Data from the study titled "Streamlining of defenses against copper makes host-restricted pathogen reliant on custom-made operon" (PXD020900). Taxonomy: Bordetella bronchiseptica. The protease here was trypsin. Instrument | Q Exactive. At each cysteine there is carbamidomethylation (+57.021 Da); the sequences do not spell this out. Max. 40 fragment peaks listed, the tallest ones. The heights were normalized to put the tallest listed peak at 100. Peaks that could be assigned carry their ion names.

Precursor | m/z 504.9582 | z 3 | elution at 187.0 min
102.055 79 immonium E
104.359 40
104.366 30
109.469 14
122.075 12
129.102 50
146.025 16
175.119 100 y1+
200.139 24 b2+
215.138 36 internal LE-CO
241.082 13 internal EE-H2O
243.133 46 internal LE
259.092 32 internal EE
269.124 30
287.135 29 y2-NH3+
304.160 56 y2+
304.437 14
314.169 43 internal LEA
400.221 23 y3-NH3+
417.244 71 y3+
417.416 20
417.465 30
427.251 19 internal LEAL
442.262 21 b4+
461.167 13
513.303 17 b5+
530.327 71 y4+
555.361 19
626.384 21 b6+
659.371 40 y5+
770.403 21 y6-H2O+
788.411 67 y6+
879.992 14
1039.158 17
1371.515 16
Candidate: AKLEALVEELIER [99%]
Mods: none
Error: -2.1 ppm
Explained intensity: 71%
Backbone bonds with an ion: 10 of 12
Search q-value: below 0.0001
Protein's organism: Bordetella bronchiseptica
Neutral mass: 1511.853 Da
Residues the ladder does not order: A1-K2, L3-E4